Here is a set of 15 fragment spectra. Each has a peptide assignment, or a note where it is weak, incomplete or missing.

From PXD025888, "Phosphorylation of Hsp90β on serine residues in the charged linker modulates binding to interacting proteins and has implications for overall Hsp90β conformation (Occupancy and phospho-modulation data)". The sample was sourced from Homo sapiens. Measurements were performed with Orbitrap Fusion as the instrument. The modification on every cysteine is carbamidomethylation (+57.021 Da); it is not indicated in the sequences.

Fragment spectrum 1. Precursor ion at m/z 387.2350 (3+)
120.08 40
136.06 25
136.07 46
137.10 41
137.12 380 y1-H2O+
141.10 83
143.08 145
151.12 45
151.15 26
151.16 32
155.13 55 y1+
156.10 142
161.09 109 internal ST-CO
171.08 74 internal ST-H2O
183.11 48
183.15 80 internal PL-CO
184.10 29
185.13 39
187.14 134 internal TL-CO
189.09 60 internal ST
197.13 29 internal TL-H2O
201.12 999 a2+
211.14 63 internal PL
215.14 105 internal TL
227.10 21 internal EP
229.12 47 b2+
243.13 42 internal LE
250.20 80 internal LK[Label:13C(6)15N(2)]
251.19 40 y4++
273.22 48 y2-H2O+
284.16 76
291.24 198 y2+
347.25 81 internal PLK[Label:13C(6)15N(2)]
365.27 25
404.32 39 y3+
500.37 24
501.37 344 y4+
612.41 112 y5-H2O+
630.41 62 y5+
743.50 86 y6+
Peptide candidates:
- DISTLEPLK[Label:13C(6)15N(2)]K[Label:13C(6)15N(2)] (65%)
- DLSTIEPLK[Label:13C(6)15N(2)]K[Label:13C(6)15N(2)] (35%)
Measured neutral mass: 1158.683 Da

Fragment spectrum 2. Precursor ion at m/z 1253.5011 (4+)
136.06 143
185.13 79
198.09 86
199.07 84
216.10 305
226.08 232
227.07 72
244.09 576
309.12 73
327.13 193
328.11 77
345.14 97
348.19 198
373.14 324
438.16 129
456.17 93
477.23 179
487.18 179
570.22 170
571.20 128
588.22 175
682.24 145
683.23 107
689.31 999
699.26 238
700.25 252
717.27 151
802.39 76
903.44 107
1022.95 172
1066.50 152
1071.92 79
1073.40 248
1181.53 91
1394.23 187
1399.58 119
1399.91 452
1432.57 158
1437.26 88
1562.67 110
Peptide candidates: unassigned
Measured neutral mass: 5009.975 Da

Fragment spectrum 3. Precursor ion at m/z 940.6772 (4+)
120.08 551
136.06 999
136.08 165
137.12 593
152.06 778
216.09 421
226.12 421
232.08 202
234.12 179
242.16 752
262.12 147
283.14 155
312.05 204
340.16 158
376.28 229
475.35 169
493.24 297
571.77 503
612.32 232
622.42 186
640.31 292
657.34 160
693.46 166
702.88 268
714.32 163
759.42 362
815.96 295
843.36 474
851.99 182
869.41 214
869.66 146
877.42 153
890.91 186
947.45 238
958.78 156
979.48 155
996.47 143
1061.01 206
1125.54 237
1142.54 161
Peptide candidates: no reliable match
Measured neutral mass: 3758.680 Da

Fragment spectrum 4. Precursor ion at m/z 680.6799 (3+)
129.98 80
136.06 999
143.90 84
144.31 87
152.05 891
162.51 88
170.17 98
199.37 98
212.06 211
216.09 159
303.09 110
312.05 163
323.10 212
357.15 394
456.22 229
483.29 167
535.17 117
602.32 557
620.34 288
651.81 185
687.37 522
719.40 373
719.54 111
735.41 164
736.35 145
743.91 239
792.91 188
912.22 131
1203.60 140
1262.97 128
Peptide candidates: unidentified
Measured neutral mass: 2039.018 Da

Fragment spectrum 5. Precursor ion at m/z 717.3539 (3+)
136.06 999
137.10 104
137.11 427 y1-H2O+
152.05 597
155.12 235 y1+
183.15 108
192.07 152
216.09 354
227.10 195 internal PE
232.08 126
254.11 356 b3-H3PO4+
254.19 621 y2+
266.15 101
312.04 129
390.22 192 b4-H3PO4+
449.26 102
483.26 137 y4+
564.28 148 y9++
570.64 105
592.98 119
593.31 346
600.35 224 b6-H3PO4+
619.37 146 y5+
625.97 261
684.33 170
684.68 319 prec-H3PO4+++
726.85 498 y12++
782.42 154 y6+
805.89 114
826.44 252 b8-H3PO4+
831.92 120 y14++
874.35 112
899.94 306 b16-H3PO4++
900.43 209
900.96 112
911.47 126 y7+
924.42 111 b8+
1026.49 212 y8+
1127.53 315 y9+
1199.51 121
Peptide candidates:
- S[Phospho]PSK[Label:13C(6)15N(2)]PLPEVTDEYK[Label:13C(6)15N(2)]NDVK[Label:13C(6)15N(2)] (85%)
- SPS[Phospho]K[Label:13C(6)15N(2)]PLPEVTDEYK[Label:13C(6)15N(2)]NDVK[Label:13C(6)15N(2)] (10%)
Error: -0.4 ppm
From protein: Lupus La protein (SSB, P05455)
Measured neutral mass: 2149.040 Da

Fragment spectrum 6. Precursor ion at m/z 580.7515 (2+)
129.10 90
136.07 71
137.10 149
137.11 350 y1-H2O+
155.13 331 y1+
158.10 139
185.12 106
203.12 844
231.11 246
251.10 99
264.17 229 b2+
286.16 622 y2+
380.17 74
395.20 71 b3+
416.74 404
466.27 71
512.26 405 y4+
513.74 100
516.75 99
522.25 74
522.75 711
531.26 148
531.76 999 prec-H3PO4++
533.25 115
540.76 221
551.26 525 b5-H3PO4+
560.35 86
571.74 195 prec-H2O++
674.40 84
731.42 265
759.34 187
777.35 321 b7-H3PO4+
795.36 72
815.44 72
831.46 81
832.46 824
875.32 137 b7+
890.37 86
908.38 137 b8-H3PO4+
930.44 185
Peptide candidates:
- R[Label:13C(6)15N(4)]PMSS[Phospho]PEMK[Label:13C(6)15N(2)] (80%)
- R[Label:13C(6)15N(4)]PMS[Phospho]SPEMK[Label:13C(6)15N(2)] (20%)
From protein: Host cell factor 1 (HCFC1, P51610)
Measured neutral mass: 1159.488 Da

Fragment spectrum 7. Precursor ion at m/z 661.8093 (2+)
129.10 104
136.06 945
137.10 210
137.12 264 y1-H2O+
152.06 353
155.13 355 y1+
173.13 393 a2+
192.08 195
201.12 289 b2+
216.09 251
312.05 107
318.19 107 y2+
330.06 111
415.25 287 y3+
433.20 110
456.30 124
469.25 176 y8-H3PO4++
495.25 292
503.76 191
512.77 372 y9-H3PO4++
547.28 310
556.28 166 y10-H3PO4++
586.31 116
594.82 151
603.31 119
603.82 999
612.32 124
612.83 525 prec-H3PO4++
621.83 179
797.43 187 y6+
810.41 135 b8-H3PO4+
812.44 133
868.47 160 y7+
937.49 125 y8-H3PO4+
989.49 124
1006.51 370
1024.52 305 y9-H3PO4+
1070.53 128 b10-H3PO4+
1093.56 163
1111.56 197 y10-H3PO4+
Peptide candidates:
- LSSS[Phospho]ASR[Label:13C(6)15N(4)]EPYK[Label:13C(6)15N(2)] (98%)
Error: +0.5 ppm
From protein: YTH domain-containing protein 1 (YTHDC1, Q96MU7)
Measured neutral mass: 1321.604 Da

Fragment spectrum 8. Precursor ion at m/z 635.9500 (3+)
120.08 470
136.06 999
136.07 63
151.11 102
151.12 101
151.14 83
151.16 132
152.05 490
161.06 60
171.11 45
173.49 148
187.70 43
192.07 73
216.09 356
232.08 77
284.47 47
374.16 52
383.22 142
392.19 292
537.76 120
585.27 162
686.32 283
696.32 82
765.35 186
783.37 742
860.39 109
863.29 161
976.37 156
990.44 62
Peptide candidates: unknown
Measured neutral mass: 1904.828 Da

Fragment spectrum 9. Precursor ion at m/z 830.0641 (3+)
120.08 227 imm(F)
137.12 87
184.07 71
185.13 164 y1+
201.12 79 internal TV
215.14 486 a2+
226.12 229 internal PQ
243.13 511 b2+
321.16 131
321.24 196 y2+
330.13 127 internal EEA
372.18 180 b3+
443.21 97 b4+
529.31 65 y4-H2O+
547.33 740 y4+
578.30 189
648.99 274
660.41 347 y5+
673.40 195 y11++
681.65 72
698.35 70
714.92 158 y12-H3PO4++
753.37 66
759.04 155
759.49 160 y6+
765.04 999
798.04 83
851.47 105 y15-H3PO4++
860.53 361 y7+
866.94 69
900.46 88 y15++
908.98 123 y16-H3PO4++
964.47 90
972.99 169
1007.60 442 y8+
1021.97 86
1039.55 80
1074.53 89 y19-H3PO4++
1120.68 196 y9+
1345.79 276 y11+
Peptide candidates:
- IEEAMDGSET[Phospho]PQLFTVLPEK[Label:13C(6)15N(2)]R[Label:13C(6)15N(4)] (95%)
- IEEAMDGS[Phospho]ETPQLFTVLPEK[Label:13C(6)15N(2)]R[Label:13C(6)15N(4)] (5%)
Error: -0.7 ppm
From protein: Splicing factor 3B subunit 2 (SF3B2, Q13435)
Measured neutral mass: 2487.170 Da

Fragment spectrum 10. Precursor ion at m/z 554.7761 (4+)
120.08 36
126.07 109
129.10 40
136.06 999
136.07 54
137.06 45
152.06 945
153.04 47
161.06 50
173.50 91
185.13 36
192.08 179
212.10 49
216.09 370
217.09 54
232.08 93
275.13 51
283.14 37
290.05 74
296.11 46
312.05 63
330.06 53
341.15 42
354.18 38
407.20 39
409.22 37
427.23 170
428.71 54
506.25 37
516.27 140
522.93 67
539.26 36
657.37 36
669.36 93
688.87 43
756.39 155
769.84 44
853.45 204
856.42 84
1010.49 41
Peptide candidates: not identified
Measured neutral mass: 2215.075 Da

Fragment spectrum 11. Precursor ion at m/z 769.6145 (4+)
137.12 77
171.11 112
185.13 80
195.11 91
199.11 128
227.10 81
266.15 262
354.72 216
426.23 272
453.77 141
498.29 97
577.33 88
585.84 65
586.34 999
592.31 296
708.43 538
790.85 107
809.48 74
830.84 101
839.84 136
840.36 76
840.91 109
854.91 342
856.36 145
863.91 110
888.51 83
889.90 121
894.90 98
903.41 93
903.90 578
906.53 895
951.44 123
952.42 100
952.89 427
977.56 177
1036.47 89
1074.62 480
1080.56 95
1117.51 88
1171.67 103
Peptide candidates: not identified
Measured neutral mass: 3074.429 Da

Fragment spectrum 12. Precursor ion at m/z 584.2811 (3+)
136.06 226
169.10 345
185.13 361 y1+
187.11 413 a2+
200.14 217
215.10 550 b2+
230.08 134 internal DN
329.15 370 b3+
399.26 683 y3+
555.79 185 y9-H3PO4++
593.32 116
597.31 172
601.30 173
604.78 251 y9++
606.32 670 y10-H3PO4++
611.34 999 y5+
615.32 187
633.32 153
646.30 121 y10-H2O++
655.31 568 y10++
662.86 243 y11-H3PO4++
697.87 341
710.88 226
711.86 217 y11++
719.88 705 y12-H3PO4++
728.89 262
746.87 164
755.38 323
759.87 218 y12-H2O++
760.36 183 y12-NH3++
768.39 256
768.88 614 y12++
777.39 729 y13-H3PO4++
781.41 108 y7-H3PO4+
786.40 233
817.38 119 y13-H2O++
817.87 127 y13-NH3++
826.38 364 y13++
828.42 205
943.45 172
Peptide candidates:
- VDNLTYR[Label:13C(6)15N(4)]TS[Phospho]PDTLR[Label:13C(6)15N(4)] (95%)
- VDNLTYR[Label:13C(6)15N(4)]T[Phospho]SPDTLR[Label:13C(6)15N(4)] (5%)
Error: +0.7 ppm
From protein: Serine/arginine-rich splicing factor 2 (SRSF2, Q01130)
Measured neutral mass: 1749.821 Da

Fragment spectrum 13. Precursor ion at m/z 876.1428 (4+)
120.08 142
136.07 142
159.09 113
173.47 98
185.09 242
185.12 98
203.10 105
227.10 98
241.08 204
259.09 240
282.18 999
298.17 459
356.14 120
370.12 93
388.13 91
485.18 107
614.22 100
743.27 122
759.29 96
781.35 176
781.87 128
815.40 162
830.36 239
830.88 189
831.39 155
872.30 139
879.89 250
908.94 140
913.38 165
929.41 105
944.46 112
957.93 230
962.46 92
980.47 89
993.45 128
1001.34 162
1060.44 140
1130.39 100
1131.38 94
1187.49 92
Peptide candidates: unassigned
Measured neutral mass: 3500.542 Da

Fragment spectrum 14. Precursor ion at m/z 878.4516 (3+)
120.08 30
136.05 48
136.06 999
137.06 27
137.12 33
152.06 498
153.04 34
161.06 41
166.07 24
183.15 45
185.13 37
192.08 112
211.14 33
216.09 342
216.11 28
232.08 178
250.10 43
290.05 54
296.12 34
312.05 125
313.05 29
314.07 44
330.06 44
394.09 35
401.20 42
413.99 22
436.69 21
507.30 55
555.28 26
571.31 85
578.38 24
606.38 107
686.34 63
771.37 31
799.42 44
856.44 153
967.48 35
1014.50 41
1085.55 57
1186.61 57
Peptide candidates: no reliable match
Measured neutral mass: 2632.333 Da

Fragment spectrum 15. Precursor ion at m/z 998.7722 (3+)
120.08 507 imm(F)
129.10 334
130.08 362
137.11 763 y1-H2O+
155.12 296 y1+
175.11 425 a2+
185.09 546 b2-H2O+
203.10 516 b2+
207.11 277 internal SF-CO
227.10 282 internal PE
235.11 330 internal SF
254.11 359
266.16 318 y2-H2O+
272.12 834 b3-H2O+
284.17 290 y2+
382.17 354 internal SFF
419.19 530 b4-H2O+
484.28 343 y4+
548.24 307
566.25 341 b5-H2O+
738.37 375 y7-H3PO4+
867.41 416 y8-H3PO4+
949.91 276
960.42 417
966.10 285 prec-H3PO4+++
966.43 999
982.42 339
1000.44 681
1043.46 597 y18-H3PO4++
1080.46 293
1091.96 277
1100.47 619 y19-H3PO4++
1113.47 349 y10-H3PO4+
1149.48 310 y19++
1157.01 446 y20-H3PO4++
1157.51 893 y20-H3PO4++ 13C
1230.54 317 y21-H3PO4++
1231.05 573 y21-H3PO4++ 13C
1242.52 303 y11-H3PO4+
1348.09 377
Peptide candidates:
- TTSFFLNSPEK[Label:13C(6)15N(2)]EHQEMDEGS[Phospho]QSLEK[Label:13C(6)15N(2)] (95%)
Error: -0.8 ppm
From protein: Protein ELYS (AHCTF1, Q8WYP5)
Measured neutral mass: 2993.295 Da